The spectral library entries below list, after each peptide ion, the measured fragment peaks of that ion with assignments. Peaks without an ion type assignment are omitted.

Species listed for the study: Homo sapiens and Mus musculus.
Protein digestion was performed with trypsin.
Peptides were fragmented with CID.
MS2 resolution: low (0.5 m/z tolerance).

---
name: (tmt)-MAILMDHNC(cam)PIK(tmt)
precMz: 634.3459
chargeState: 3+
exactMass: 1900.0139
mz: [376.18, 578.34, 586.47, 628.42, 658.12, 746.34, 747.21, 789.38, 860.42, 904.33, 905.24]
intensity: [17, 55, 100, 70, 30, 36, 11, 7, 20, 29, 10]
assignment: ["y1", "b8^2", "y3", "p-H2O^3", "b9^2 or b4", "y4", "y4 iso1", "b5", "y5", "b6", "b6 iso1"]
Conf.: 0.99

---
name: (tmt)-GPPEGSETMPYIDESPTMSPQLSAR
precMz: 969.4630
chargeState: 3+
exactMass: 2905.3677
mz: [333.17, 544.13, 610.24, 671.25, 744.92, 758.29, 759.40, 889.37, 896.52, 910.90, 984.26, 1009.63, 1012.66, 1066.05, 1069.44, 1075.13, 1087.42, 1115.33, 1116.33]
intensity: [11, 8, 6, 32, 8, 58, 33, 8, 28, 21, 6, 5, 5, 32, 7, 15, 50, 100, 85]
assignment: ["y3", "y10^2", "b4", "y6", "b12^2", "y7", "y7 iso1", "y8", "y16^2", "b15^2", "b8", "b17^2", "y18^2", "b18-H2O^2", "y10-H2O", "b18^2", "y10", "b9", "b9 iso1"]
Conf.: 0.99

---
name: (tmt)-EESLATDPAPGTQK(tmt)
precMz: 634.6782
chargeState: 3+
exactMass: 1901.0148
mz: [376.14, 380.25, 455.17, 464.23, 504.15, 505.29, 536.78, 572.32, 605.41, 620.90, 628.73, 644.40, 688.24, 699.99, 754.78, 759.65, 860.44, 927.42, 975.43, 1143.41]
intensity: [10, 100, 6, 26, 7, 2, 18, 29, 2, 13, 17, 2, 3, 8, 4, 32, 2, 4, 15, 41]
assignment: ["y1", "y5^2 or b5^2", "y7-H2O^2", "y7^2", "y2", "y2 iso1", "b8^2", "y9^2 or b9^2", "y3", "b10^2", "p-H2O^3", "y4-H2O", "b4", "b12^2", "b13-H2O^2", "y5", "b6", "y7", "b7", "y9 or b9"]
Conf.: 0.99